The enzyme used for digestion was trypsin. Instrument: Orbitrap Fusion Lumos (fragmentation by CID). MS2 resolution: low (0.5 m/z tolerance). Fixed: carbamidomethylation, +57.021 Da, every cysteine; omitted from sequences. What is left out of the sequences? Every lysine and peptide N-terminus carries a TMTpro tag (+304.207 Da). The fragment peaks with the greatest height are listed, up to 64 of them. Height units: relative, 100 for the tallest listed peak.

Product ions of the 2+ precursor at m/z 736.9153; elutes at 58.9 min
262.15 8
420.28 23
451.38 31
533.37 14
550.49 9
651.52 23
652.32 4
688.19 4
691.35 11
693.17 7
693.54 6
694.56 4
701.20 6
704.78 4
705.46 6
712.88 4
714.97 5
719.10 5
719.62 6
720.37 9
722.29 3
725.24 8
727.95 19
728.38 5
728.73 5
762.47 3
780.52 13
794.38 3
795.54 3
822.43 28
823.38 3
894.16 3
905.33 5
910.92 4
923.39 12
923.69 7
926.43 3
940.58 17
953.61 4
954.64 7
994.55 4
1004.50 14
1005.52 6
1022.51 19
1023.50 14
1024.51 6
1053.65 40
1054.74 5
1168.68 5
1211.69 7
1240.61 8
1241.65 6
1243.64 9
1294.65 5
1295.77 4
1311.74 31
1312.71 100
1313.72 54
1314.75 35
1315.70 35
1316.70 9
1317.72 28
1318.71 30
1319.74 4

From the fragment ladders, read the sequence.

The precursor m/z of 736.9153 at charge 2+ translates to a neutral mass of 1471.816 Da.

From a start of water plus a proton (19.018), the y ions read from the C-terminal end:
y1 451.38: +432.36 = K(+304.21)
y2 550.49: +99.11 = V
y3 651.52: +101.03 = T
y4 780.52: +129.00 = E
y5 940.58: +160.06 = C(+57.02)
y6 1053.65: +113.07 = L/I
Whole peptide (MH+) minus the last y ion: 419.17 = D with the terminal +304.21

b ions read from the N-terminal end; the starting point is a proton (1.007):
b1 420.28: +419.27 = D with the terminal +304.21
b2 533.37: +113.09 = L/I
b3 693.54: +160.17 = C(+57.02)
b4 822.43: +128.89 = E
b5 923.39: +100.96 = T
b6 1022.51: +99.12 = V
What is left from the last b ion to MH+ less water: 432.30 = K(+304.21)

The matched sequence, DLCETVK, has a theoretical mass of 1471.820 Da. Note that the steps do not separate L from I.

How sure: very high, 99%
Peaks accounted for:
| m/z | ion |
|---|---|
| 451.38 | y1 +K |
| 550.49 | y2 +V |
| 651.52 | y3 +T |
| 780.52 | y4 +E |
| 940.58 | y5 +C |
| 1053.65 | y6 +L |
| 420.28 | b1 +D |
| 533.37 | b2 +L |
| 693.54 | b3 +C |
| 822.43 | b4 +E |
| 923.39 | b5 +T |
| 1022.51 | b6 +V |
| 762.47 | y4-H2O |
| 1004.50 | b6-H2O |
| 994.55 | a6 |
| 727.95 | parent-H2O²⁺ |
| 823.38 | b4 M+1 |
| 1005.52 | b6-H2O M+1 |
| 1023.50 | b6 M+1 |
| 1054.74 | y6 M+1 |